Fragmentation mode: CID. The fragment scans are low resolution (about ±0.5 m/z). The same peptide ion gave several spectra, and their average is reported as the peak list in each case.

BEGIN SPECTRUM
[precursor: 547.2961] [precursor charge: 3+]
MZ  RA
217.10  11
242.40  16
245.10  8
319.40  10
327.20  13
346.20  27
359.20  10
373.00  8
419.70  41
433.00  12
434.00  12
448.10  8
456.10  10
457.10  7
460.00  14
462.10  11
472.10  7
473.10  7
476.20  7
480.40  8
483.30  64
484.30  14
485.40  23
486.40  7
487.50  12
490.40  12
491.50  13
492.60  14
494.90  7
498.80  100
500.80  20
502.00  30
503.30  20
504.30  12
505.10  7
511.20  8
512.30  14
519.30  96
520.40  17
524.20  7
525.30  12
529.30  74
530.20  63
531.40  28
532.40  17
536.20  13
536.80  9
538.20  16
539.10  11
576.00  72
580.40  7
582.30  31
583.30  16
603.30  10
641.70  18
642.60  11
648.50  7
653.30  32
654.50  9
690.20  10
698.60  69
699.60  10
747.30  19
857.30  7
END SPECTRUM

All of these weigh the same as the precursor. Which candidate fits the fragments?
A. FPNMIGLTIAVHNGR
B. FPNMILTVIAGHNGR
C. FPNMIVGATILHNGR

FPNMIGLTIAVHNGR (A).

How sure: secure
Peaks accounted for: [(346.20, "y3"), (483.30, "y4"), (582.30, "y5"), (653.30, "y6"), (519.30, "y10^2"), (576.00, "y11^2"), (641.70, "y12^2"), (698.60, "y13^2"), (747.30, "y14^2"), (245.10, "b2"), (359.20, "b3"), (603.30, "b5"), (472.10, "b4-18"), (217.10, "a2"), (484.30, "y4 isotope")]